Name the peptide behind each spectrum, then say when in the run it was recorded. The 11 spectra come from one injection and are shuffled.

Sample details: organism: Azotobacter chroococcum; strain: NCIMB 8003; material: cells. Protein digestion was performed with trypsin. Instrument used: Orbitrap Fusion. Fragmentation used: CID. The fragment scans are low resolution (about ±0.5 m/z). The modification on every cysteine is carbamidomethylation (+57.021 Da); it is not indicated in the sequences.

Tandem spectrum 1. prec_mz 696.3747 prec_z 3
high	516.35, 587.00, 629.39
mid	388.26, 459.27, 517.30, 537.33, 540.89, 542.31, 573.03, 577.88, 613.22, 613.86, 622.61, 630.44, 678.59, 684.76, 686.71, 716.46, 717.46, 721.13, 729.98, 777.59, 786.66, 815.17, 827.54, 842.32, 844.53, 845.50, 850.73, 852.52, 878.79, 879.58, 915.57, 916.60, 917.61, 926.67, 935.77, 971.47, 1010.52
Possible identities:
1. TFDHSVSVAEVAQSIGAGLAK, 99%
Labelled peaks: {"y6": 516.35, "b11 2+": 587.00, "y7": 629.39, "y9": 844.53, "y8": 716.46, "b12 2+": 622.61, "y5": 459.27, "y10": 915.57, "b14 2+": 729.98, "y6 isotope": 517.30, "b20 2+": 971.47, "b11-H2O 2+": 577.88, "b19 2+": 935.77, "b16 2+": 815.17, "y8 isotope": 717.46, "y9 isotope": 845.50, "b10 2+": 537.33, "b15 2+": 786.66, "b15-H2O 2+": 777.59, "b13 2+": 686.71, "y9-NH3": 827.54, "y4": 388.26, "b17 2+": 850.73, "b19-H2O 2+": 926.67}
RT (min): 69.7

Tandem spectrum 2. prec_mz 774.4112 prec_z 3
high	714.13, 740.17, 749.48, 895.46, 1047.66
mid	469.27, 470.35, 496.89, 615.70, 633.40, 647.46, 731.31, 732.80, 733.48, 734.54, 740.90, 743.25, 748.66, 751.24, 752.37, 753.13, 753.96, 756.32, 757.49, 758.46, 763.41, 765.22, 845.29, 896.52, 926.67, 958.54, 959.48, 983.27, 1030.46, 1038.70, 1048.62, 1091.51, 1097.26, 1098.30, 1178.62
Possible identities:
1. KVEIYFDPVSGKPVKEEIED, 99%
Labelled peaks: {"y13 2+": 714.13, "b7": 895.46, "y18 2+": 1047.66, "y19 2+": 1097.26, "y8": 958.54, "b7 isotope": 896.52, "b18 2+": 1030.46, "b13 2+": 731.31, "y16 2+": 926.67, "y8 isotope": 959.48, "b6-NH3": 763.41, "b9": 1091.51, "y17 2+": 983.27, "y15 2+": 845.29, "y11 2+": 615.70, "b8 2+": 496.89, "b5": 633.40, "y18-H2O 2+": 1038.70, "b10": 1178.62}
RT (min): 53.9

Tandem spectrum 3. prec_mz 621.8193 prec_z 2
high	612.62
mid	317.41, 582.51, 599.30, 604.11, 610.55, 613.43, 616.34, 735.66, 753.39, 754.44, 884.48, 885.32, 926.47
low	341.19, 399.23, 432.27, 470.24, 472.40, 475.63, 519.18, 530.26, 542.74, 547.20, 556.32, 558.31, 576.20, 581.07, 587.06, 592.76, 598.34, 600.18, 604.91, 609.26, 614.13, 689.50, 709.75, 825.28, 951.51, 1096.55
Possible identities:
1. GTSLMHPSDVAK, 99%
Labelled peaks: {"parent-H2O 2+": 612.62, "y7": 753.39, "y7 isotope": 754.44, "y8": 884.48, "b9": 926.47, "y3": 317.41, "y8 isotope": 885.32, "y6": 616.34, "y6-NH3 or a6": 599.30, "y4": 432.27, "y6-H2O": 598.34, "b6-H2O": 609.26, "y5": 519.18, "y10 2+": 542.74, "b4-H2O": 341.19, "b11": 1096.55}
RT (min): 29.5

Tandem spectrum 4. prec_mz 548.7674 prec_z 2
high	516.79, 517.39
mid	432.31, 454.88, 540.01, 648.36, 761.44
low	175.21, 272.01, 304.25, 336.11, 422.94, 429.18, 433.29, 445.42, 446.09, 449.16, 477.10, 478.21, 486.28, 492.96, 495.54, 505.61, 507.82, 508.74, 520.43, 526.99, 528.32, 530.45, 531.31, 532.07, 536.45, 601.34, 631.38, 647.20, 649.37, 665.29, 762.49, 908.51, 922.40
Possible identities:
1. GMM(ox)LTDKER, 98%
Labelled peaks: {"y3": 432.31, "y7 2+": 454.88, "y5": 648.36, "y6": 761.44, "parent-H2O 2+": 540.01, "b3": 336.11, "b6": 665.29, "y5 isotope": 649.37, "y3 isotope": 433.29, "y7": 908.51, "y8 2+": 520.43, "y6 isotope": 762.49, "b8": 922.40, "y1": 175.21, "y5-NH3": 631.38, "b4": 449.16}
RT (min): 23.5

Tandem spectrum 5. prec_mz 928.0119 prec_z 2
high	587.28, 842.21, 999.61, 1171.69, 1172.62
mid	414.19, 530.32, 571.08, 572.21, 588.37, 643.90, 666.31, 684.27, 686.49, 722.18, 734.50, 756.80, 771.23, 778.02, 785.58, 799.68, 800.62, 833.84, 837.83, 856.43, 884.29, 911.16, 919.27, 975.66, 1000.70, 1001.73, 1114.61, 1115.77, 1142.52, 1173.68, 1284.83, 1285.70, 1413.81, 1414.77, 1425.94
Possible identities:
1. GDLGVEIGDAELVGVQKR, 99%
Labelled peaks: {"y16 2+": 842.21, "y11": 1171.69, "y9": 999.61, "y5": 587.28, "y6": 686.49, "y7": 799.68, "b9": 856.43, "y9 isotope": 1000.70, "y15 2+": 785.58, "y12": 1284.83, "y10": 1114.61, "y13": 1413.81, "parent-H2O 2+": 919.27, "b7": 684.27, "y5 isotope": 588.37, "y4": 530.32, "y10 isotope": 1115.77, "b7-H2O": 666.31, "a5 or y3-NH3": 414.19}
RT (min): 58.3

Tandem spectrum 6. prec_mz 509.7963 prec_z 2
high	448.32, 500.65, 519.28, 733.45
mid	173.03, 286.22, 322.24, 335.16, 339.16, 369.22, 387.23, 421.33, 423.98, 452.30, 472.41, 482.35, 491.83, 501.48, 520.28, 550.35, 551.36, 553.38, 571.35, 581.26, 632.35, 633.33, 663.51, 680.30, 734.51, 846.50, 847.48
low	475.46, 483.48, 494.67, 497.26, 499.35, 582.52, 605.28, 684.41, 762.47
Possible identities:
1. TALTLALCR, 99%
Labelled peaks: {"parent-H2O 2+": 500.65, "y4": 519.28, "y6": 733.45, "y3": 448.32, "y7 2+": 423.98, "y5": 632.35, "b5-H2O": 482.35, "y7": 846.50, "b4": 387.23, "b6": 571.35, "y2": 335.16, "y6 isotope": 734.51, "b6-H2O": 553.38, "b2": 173.03, "b3": 286.22, "y7 isotope": 847.48, "y4 isotope": 520.28, "y5 isotope": 633.33, "b4-H2O": 369.22, "b7": 684.41, "b5-H2O isotope": 483.48}
RT (min): 52.3

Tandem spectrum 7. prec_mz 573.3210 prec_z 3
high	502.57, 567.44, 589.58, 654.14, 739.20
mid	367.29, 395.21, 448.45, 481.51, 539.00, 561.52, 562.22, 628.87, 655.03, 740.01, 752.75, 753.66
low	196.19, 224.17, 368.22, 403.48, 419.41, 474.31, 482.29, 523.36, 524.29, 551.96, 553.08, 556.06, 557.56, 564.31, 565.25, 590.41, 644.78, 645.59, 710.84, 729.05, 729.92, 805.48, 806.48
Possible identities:
1. QLGIETDRPFSVSLR, 99%
Labelled peaks: {"y11 2+": 654.14, "y13 2+": 739.20, "parent-H2O 3+": 567.44, "y10 2+": 589.58, "y5": 561.52, "y8 2+": 481.51, "b4-NH3": 395.21, "y9 2+": 539.00, "b8-H2O 2+": 448.45, "b5-NH3": 524.29, "y4": 474.31, "y7": 805.48, "b5-H2O": 523.36, "b2-H2O": 224.17, "y7 2+": 403.48}
RT (min): 57.9

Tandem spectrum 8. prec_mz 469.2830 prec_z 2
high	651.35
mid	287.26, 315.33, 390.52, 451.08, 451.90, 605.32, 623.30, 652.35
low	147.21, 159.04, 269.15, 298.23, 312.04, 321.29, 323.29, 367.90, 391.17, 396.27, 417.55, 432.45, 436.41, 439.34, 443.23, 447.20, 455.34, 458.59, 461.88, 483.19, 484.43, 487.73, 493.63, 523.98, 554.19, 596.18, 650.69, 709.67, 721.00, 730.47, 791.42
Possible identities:
1. SAKPAPAPAK, 99%
Labelled peaks: {"y7": 651.35, "y7 isotope": 652.35, "y8 2+": 390.52, "y3": 315.33, "b7-H2O": 605.32, "b7": 623.30, "b3": 287.26, "y5": 483.19, "b9": 791.42, "b5": 455.34, "b3-H2O": 269.15, "y6": 554.19, "b2": 159.04, "y1": 147.21, "y3-NH3": 298.23}
RT (min): 15.1

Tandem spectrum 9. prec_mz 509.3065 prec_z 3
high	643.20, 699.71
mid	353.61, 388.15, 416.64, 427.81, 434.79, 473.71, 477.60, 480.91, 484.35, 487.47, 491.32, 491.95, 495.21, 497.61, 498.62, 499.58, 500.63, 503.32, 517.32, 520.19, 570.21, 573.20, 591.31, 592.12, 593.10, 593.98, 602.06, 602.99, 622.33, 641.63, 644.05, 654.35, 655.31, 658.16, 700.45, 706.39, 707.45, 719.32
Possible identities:
1. KLVFAVTIHEAAAR, 99%
Labelled peaks: {"y12 2+": 643.20, "y13 2+": 699.71, "y11 2+": 593.10, "y6": 654.35, "y5": 517.32, "y9 2+": 484.35, "y8 2+": 434.79, "y4": 388.15}
RT (min): 43.0

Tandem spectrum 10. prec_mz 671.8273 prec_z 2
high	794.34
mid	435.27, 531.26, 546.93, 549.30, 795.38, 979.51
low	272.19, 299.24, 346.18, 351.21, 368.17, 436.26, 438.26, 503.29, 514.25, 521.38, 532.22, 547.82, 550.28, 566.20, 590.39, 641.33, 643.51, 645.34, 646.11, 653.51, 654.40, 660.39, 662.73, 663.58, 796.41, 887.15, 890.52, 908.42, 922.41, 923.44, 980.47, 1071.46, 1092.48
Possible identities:
1. YSLGQPMMYPR, 99%
Labelled peaks: {"y6": 794.34, "y6 isotope": 795.38, "b5": 549.30, "y8": 979.51, "y3": 435.27, "y9 2+": 546.93, "b5-H2O": 531.26, "y7": 922.41, "y8 isotope": 980.47, "a5": 521.38, "b8": 908.42, "b3-H2O": 346.18, "y2": 272.19, "y10 2+": 590.39, "b9": 1071.46, "b5 isotope": 550.28, "b8-H2O": 890.52, "y7 isotope": 923.44, "y9": 1092.48, "y4": 566.20, "y3 isotope": 436.26}
RT (min): 55.3

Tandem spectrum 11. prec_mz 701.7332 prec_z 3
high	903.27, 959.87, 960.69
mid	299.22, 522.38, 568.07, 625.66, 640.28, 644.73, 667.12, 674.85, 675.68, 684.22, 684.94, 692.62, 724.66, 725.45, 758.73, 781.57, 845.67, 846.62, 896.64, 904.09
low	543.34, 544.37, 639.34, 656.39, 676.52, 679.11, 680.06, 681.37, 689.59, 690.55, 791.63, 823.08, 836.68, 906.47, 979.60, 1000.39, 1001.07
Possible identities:
1. NALDEIVVDGIKTNVPLHR, 99%
Labelled peaks: {"y17 2+": 959.87, "y16 2+": 903.27, "y13 2+": 724.66, "y4": 522.38, "y15 2+": 845.67, "y17 3+": 640.28, "b17 2+": 896.64, "y12 2+": 674.85, "b3": 299.22, "b13 2+": 684.94, "y11 2+ or b12-H2O 2+": 625.66, "y10 2+": 568.07, "b5": 543.34, "b15 2+": 791.63, "b6-NH3": 639.34, "b6": 656.39}
RT (min): 63.4